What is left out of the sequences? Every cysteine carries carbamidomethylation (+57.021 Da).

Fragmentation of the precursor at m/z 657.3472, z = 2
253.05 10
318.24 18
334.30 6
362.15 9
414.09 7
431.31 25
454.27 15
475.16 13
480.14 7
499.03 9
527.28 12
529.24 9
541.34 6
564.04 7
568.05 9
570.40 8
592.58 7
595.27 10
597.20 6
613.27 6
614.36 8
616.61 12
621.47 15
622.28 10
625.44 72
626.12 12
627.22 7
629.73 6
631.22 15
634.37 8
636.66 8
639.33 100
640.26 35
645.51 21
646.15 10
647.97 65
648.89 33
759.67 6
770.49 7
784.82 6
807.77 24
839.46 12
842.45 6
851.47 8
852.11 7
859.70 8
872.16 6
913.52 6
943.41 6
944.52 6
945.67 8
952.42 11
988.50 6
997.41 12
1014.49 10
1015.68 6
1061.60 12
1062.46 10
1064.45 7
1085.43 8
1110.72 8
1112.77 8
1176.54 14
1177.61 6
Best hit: HDVQM[+15.9949]VILGTGK, 99%
Mods: oxidation on M5
Molecular formula: C56H96N16O18S
Precursor error: -0.8 ppm
Share of listed intensity explained: 22%
Backbone bonds with an ion: 6 of 11
Protein: Starch synthase catalytic domain-containing protein (KP509_19G049200, A0A8T2SM76)
Location: 437-448
Organism: Ceratopteris richardii
Precursor neutral mass: 1312.680 Da
Residues whose order the peaks leave open: V3-Q4, M5-I7, G9-T10, G11-K12
Matched peaks:
mz,ion
253.05,b2
362.15,y4
475.16,y5
480.14,b4
570.40,y6-H2O
647.97,prec-H2O(2+)
839.46,b7
944.52,y9-H2O
952.42,b8
1061.60,y10
1062.46,y10 M+1
1110.72,b10
1176.54,y11
1177.61,y11 M+1

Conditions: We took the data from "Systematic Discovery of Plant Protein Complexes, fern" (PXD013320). The sample was obtained from Ceratopteris richardii. Conditions of this sample: run type: fraction series; material: frond extract; extract: native extract, size exclusion chromatography. Cleaved with trypsin. MS instrument: Orbitrap Fusion. The fragment scans are low resolution (about ±0.5 m/z).